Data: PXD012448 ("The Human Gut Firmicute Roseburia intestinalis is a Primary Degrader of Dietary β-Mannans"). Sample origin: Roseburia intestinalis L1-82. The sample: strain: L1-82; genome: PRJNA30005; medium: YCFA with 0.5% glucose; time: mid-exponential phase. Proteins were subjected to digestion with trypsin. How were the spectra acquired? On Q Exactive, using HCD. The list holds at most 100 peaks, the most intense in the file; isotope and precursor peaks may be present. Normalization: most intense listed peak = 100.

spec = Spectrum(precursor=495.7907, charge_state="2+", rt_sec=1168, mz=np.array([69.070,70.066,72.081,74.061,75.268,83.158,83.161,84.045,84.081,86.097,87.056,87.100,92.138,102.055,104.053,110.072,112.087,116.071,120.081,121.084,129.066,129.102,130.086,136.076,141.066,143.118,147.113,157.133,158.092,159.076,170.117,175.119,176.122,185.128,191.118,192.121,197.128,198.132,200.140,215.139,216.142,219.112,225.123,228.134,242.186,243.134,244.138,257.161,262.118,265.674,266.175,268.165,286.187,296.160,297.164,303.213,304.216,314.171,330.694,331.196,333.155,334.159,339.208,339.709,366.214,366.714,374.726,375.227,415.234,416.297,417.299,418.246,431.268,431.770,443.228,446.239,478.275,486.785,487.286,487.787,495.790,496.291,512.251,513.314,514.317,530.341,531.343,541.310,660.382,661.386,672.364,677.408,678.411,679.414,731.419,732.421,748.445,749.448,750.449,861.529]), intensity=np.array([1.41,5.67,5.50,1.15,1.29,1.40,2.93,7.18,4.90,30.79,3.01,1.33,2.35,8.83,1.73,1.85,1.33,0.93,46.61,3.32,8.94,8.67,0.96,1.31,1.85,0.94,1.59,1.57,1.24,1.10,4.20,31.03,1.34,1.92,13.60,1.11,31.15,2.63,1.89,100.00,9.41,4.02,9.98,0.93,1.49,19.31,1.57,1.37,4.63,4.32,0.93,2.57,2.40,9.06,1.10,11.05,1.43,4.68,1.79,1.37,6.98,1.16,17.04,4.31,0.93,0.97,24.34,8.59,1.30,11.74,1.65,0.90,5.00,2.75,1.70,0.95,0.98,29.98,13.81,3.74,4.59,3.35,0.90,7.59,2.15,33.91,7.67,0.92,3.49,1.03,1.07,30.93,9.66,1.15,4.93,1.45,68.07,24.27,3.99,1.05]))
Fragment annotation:
| m/z | ion |
|---|---|
| 175.119 | y1 |
| 303.213 | y2 |
| 416.297 | y3 |
| 530.341 | y4 |
| 265.674 | y4(2+) |
| 677.408 | y5 |
| 339.208 | y5(2+) |
| 748.445 | y6 |
| 374.726 | y6(2+) |
| 861.529 | y7 |
| 431.268 | y7(2+) |
| 243.134 | b2 |
| 314.171 | b3 |
| 158.092 | y1-17 |
| 286.187 | y2-17 |
| 513.314 | y4-17 |
| 257.161 | y4-17(2+) |
| 660.382 | y5-17 |
| 330.694 | y5-17(2+) |
| 731.419 | y6-17 |
| 366.214 | y6-17(2+) |
| 225.123 | b2-18 |
| 296.160 | b3-18 |
| 443.228 | b4-18 |
| 102.055 | a1 |
| 215.139 | a2 |
| 486.785 | prec-18(2+) |
| 495.790 | prec(2+) |
| 157.133 | internal IA-28 |
| 185.128 | internal IA |
| 191.118 | internal AF-28 |
| 200.140 | internal NI-28 |
| 219.112 | internal AF |
| 228.134 | internal NI |
| 242.186 | internal IK |
| 262.118 | internal FN |
| 333.155 | internal AFN |
| 446.239 | internal IAFN |
| 84.045 | Imm-E-18 |
| 84.081 | Imm-K-17 |
| 86.097 | Imm-L/I |
| 87.056 | Imm-N |
| 112.087 | Imm-R-17 |
| 120.081 | Imm-F |
| 87.100 | Imm-L/I M+1 |
| 121.084 | Imm-F M+1 |
| 176.122 | y1 M+1 |
| 192.121 | internal AF-28 M+1 |
| 216.142 | a2 M+1 |
| 244.138 | b2 M+1 |
| 266.175 | y4(2+) M+1 |
| 297.164 | b3-18 M+1 |
| 304.216 | y2 M+1 |
| 331.196 | y5-17(2+) M+1 |
| 334.159 | internal AFN M+1 |
| 339.709 | y5(2+) M+1 |
| 375.227 | y6(2+) M+1 |
| 417.299 | y3 M+1 |
| 431.770 | y7(2+) M+1 |
| 487.286 | prec-18(2+) M+1 |
| 487.787 | prec-18(2+) M+2 |
| 496.291 | prec(2+) M+1 |
| 514.317 | y4-17 M+1 |
| 531.343 | y4 M+1 |
| 661.386 | y5-17 M+1 |
| 678.411 | y5 M+1 |
| 679.414 | y5 M+2 |
| 732.421 | y6-17 M+1 |
| 749.448 | y6 M+1 |
| 750.449 | y6 M+2 |
Peptide call: EIAFNIKR, 0.99
PTMs: none
Calculated mass: 989.5658 Da
Precursor mass error: +1.0 ppm
Explained intensity: 88%
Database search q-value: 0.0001
Source protein: Small ribosomal subunit protein uS13 (rpsM, C7GCX8)
Position in protein: 79-86
Precursor neutral mass: 989.567 Da